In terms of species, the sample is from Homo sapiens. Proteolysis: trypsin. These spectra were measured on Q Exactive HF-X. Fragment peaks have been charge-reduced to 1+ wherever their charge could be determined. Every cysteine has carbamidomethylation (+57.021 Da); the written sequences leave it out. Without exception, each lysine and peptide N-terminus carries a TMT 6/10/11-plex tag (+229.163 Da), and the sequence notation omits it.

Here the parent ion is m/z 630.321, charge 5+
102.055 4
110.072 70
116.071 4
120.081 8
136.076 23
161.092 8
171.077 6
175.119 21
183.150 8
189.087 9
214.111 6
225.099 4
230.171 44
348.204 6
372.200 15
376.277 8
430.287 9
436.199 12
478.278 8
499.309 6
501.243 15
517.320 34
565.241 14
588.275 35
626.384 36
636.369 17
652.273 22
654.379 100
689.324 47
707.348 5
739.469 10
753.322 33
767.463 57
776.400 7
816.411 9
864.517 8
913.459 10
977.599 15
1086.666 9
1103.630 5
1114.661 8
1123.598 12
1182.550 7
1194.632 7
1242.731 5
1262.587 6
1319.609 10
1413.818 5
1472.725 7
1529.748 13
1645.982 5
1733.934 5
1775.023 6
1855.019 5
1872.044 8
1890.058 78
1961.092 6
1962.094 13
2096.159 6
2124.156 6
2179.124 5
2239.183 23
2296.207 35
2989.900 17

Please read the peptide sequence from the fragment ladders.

Taking the precursor at m/z 630.321 with its charge of 5+, we get a neutral mass of 3146.569 Da.

The y ladder begins at 19.018 (water plus a proton) and is read from the C-terminus:
y1 175.119: +156.101 = R
y3 436.199: +261.080 = a gap, perhaps C(+57.02) + T, or M(+15.99) + N
y4 565.241: +129.042 = E
y5 652.273: +87.032 = S
y6 753.322: +101.049 = T
Delta mass, final y ion to intact peptide (MH+): 2394.25 = a gap, left open

From a start of one proton (1.007), the b ions read from the N-terminal end:
b2 430.287: +429.280 = a gap, perhaps L/I + S, or T + V, after taking off the terminal +229.16
b3 517.320: +87.033 = S
b4 654.379: +137.059 = H
b5 767.463: +113.084 = L/I
b6 864.517: +97.054 = P
b7 977.599: +113.082 = L/I
b8 1114.661: +137.062 = H
b ion 1645.982: +531.321 = a gap, left open
b ion 1775.023: +129.041 = E
b ion 1890.058: +115.035 = D
b ion 1961.092: +71.034 = A
b ion 2124.156: +163.064 = Y
b ion 2239.183: +115.027 = D
b ion 2296.207: +57.024 = G

Given the precursor mass, the b ion at 2296.207 and the y ion at 753.322 break bonds that are 99.05 apart: V

These steps get as far as {429.280}SHLPLH{531.321}EDAYDGVTSE{261.080}R, leaving the gaps open. L is written for L/I.

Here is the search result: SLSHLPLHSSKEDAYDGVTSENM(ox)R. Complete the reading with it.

- (tmt)-SL: calculated 429.279, observed 429.280
- SSK(tmt): calculated 531.322, observed 531.321
- NM(ox): calculated 261.078, observed 261.080
Calculated mass 3146.571 Da; observed 3146.569 Da.

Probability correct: 0.99
Fragment ions:
  654.379 b4
  1890.058 b13
  110.072 Imm-H
  767.463 b5
  689.324 y6-CH4SO
  230.171 tag ion
  626.384 a4
  588.275 y5-CH4SO
  2296.207 b17
  517.320 b3
  753.322 y6
  136.076 Imm-Y
  2239.183 b16
  652.273 y5
  175.119 y1
  636.369 b4-H2O
  501.243 y4-CH4SO
  372.200 y3-CH4SO
  977.599 b7
  565.241 y4
  1962.094 b14 isotope
  436.199 y3
  739.469 a5
  1086.666 a8
  430.287 b2
  189.087 int. TS
  864.517 b6
  1114.661 b8
  161.092 int. TS-CO
  1872.044 b13-H2O
  1182.550 y19-NH3 2+
  1961.092 b14
  2124.156 b15
  2096.159 a15
  499.309 b3-H2O
  348.204 int. HLP
  171.077 int. TS-H2O
  1775.023 b12
  1645.982 b11
  225.099 int. SH
  102.055 Imm-E